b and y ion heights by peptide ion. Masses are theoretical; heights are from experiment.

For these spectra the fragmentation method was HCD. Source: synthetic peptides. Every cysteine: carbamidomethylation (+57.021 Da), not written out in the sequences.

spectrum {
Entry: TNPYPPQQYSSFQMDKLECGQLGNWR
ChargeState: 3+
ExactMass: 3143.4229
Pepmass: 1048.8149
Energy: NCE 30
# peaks
1465.173|38 [y24++]
1416.647|24 [y23++]
1360.679|49 [y11]
1335.602|999 [b23++]
1335.115|774 [y22++]
1286.589|121 [y21++]
1238.063|27 [y20++]
1232.584|45 [y10]
1174.033|18 [y19++]
1119.500|96 [y9]
1110.004|29 [y18++]
990.457|91 [y8]
984.956|9 [y16++]
941.440|7 [y15++]
830.427|49 [y7]
680.843|21 [y11++]
645.347|27 [y5]
573.267|7 [b5]
532.263|48 [y4]
476.214|51 [b4]
475.241|9 [y3]
361.198|19 [y2]
323.177|25 [y5++]
313.151|114 [b3]
216.098|295 [b2]
175.119|26 [y1]
}

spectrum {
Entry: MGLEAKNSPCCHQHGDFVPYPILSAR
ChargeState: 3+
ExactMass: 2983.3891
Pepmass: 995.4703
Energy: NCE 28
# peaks
1471.769|155 [y13]
1342.129|80 [y23++]
1334.710|280 [y12]
1277.608|179 [y22++]
1242.089|201 [y21++]
1178.042|388 [y20++]
1165.001|79 [b20++]
1162.662|254 [y10]
1121.020|241 [y19++]
1077.504|400 [y18++]
1034.943|376 [b18++]
1015.594|68 [y9]
985.409|103 [b17++]
916.525|999 [y8]
911.875|116 [b16++]
868.947|78 [y15++]
831.403|92 [b8]
825.850|188 [b14++]
757.321|72 [b13++]
744.371|115 [b7]
736.388|90 [y13++]
656.409|191 [y6]
630.328|81 [b6]
502.233|104 [b5]
431.196|99 [b4]
333.188|60 [y3]
302.153|161 [b3]
189.069|111 [b2]
175.119|64 [y1]
}

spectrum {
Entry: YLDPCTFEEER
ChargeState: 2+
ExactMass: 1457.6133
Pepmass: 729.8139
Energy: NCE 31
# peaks
1295.557|29 [y10]
1182.473|325 [y9]
1067.446|999 [y8]
970.393|191 [y7]
810.363|255 [y6]
709.315|145 [y5]
591.740|84 [y9++]
562.247|66 [y4]
534.227|563 [y8++]
485.700|34 [y7++]
433.204|60 [y3]
392.182|174 [b3]
304.162|74 [y2]
277.155|162 [b2]
175.119|59 [y1]
}

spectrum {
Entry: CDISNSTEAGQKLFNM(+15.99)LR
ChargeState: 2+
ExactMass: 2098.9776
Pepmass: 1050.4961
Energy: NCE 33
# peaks
1322.688|81 [y11]
1193.646|228 [y10]
1122.609|292 [y9]
937.529|81 [y7]
912.967|117 [y16++]
856.425|236 [y15++]
809.434|134 [y6]
696.350|243 [y5]
549.281|236 [y4]
435.238|264 [y3]
389.149|559 [b3]
288.203|91 [y2]
276.065|999 [b2]
175.119|427 [y1]
}

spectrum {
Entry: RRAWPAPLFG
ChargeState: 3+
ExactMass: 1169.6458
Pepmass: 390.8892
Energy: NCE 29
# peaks
738.416|50 [b6]
548.314|22 [b9++]
474.780|999 [b8++]
418.238|740 [b7++]
369.712|683 [b6++]
334.193|47 [b5++]
285.667|53 [b4++]
223.108|238 [y2]
192.627|8 [b3++]
}

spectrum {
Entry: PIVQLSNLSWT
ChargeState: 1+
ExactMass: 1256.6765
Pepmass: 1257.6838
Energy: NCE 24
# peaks
1138.625|726 [b10]
1047.547|217 [y9]
952.546|590 [b9]
948.479|355 [y8]
865.514|999 [b8]
820.420|396 [y7]
752.430|252 [b7]
707.336|28 [y6]
638.387|248 [b6]
551.355|411 [b5]
438.271|160 [b4]
310.213|30 [b3]
}

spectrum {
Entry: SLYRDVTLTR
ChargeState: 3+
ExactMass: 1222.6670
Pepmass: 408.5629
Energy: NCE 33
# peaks
835.431|10 [b7]
734.383|22 [b6]
704.394|56 [y6]
635.315|80 [b5]
568.825|115 [y9++]
520.288|13 [b4]
512.283|999 [y8++]
490.298|140 [y4]
430.751|48 [y7++]
389.251|112 [y3]
318.161|11 [b5++]
276.167|73 [y2]
201.123|82 [b2]
175.119|147 [y1]
}

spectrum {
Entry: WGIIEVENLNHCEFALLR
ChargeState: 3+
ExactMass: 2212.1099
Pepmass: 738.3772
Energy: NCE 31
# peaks
1515.737|81 [y12]
1386.695|87 [y11]
1159.568|192 [y9]
1045.525|114 [y8]
1014.023|517 [y17++]
985.512|290 [y16++]
928.970|855 [y15++]
908.466|200 [y7]
872.428|671 [y14++]
807.906|617 [y13++]
758.372|351 [y12++]
748.435|107 [y6]
693.851|261 [y11++]
599.319|60 [b5]
580.287|57 [y9++]
523.266|116 [y8++]
357.192|364 [b3]
288.203|77 [y2]
244.108|999 [b2]
175.119|267 [y1]
}

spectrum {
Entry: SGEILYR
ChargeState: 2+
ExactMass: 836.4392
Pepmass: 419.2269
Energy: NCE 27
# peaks
750.414|188 [y6]
693.393|297 [y5]
663.335|1 [b6]
564.350|879 [y4]
500.271|17 [b5]
451.266|999 [y3]
387.187|102 [b4]
375.711|6 [y6++]
347.200|7 [y5++]
338.182|457 [y2]
282.679|33 [y4++]
274.103|633 [b3]
175.119|169 [y1]
145.061|395 [b2]
}

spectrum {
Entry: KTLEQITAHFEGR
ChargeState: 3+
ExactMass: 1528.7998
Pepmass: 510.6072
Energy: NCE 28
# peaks
1187.580|38 [y10]
1058.538|54 [y9]
930.479|101 [y8]
885.504|93 [b8]
817.395|316 [y7]
814.467|28 [b7]
716.347|217 [y6]
713.419|55 [b6]
701.360|999 [y12++]
678.351|17 [b12++]
650.836|654 [y11++]
649.841|54 [b11++]
645.310|287 [y5]
600.335|93 [b5]
594.294|325 [y10++]
529.773|181 [y9++]
511.785|126 [b9++]
508.251|476 [y4]
465.743|81 [y8++]
409.201|122 [y7++]
407.737|50 [b7++]
361.183|135 [y3]
358.677|95 [y6++]
343.234|12 [b3]
323.159|346 [y5++]
300.671|10 [b5++]
232.140|179 [y2]
230.150|68 [b2]
175.119|42 [y1]
}

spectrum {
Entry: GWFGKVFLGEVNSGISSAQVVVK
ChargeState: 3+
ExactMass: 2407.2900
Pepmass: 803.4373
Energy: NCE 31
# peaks
1220.646|182 [b11]
1188.658|169 [y12]
1121.578|644 [b10]
1074.615|254 [y11]
1032.531|86 [b20++]
992.535|116 [b9]
987.583|392 [y10]
935.514|258 [b8]
930.562|226 [y9]
822.430|169 [b7]
817.478|999 [y8]
730.446|284 [y7]
675.361|195 [b6]
391.176|85 [b3]
345.250|149 [y3]
246.181|107 [y2]
244.108|205 [b2]
173.128|122 [y3++]
147.113|259 [y1]
}

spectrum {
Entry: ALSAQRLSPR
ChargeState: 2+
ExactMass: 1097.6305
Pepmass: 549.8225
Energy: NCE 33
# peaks
924.526|140 [b9]
914.517|149 [y8]
827.485|779 [y7]
827.473|779 [b8]
756.448|92 [y6]
740.441|298 [b7]
628.389|80 [y5]
627.357|274 [b6]
514.304|207 [y9++]
472.288|566 [y4]
471.256|66 [b5]
457.762|358 [y8++]
414.246|173 [y7++]
414.240|173 [b8++]
343.198|93 [b4]
314.698|53 [y5++]
272.172|572 [y2]
185.128|999 [b2]
175.119|921 [y1]
}

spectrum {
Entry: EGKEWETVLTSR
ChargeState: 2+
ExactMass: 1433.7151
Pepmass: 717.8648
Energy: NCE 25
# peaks
1120.563|682 [y9]
1072.531|56 [b9]
991.521|999 [y8]
959.447|79 [b8]
860.378|52 [b7]
805.441|663 [y7]
759.331|109 [b6]
676.399|531 [y6]
653.344|449 [y11++]
630.288|195 [b5]
624.833|470 [y10++]
575.351|162 [y5]
476.283|345 [y4]
444.209|505 [b4]
363.199|246 [y3]
315.166|164 [b3]
262.151|115 [y2]
175.119|61 [y1]
}

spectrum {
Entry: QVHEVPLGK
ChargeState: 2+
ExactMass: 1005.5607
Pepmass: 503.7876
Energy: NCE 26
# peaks
878.509|14 [y8]
860.462|73 [b8]
803.441|64 [b7]
779.441|863 [y7]
690.357|18 [b6]
642.382|350 [y6]
593.304|179 [b5]
513.340|244 [y5]
494.236|78 [b4]
439.758|126 [y8++]
414.271|705 [y4]
390.224|999 [y7++]
365.193|119 [b3]
345.682|48 [b6++]
317.218|53 [y3]
228.134|138 [b2]
204.134|441 [y2]
147.113|158 [y1]
}